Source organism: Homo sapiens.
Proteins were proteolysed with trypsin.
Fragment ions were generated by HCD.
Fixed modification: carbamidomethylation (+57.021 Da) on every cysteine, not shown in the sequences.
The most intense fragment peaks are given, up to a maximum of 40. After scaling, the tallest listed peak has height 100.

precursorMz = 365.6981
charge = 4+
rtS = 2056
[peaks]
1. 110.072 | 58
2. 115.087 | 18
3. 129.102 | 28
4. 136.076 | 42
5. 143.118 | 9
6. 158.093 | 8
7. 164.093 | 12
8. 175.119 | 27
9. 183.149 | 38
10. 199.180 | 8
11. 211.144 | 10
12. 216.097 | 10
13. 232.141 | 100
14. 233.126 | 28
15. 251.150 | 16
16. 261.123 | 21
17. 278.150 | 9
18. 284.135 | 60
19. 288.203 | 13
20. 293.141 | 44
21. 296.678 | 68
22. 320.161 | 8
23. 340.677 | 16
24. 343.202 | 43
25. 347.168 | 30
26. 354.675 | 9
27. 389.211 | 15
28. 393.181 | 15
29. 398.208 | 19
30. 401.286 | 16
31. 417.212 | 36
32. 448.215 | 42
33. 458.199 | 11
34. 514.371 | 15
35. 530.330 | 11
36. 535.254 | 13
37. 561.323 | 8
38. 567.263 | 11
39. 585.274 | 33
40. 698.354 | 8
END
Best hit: YKPYLPLHTN(+0.98)GR
How sure: 0.99
Modifications: deamidation on N10
Calculated monoisotopic mass: 1458.7619 Da
Precursor error: +0.9 ppm
Intensity explained: 61%
Backbone bonds with an ion: 7 of 11
From protein: Intermembrane lipid transfer protein VPS13C (VPS13C, Q709C8)
Protein positions: 360-371
Neutral mass: 1458.763 Da
Assignments: {"175.119": "y1 +R", "232.141": "y2 +G", "347.168": "y3 +N(+0.98)", "448.215": "y4 +T", "585.274": "y5 +H", "293.141": "y5^2+", "698.354": "y6 +L", "398.208": "y7^2+ +P", "158.093": "y1-NH3", "216.097": "y4-NH3^2+", "567.263": "y5-H2O", "284.135": "y5-H2O^2+", "340.677": "y6-H2O^2+", "535.254": "b4-NH3", "183.149": "int LP-CO", "211.144": "int LP", "251.150": "int LH", "261.123": "int PY", "110.072": "imm H", "136.076": "imm Y"}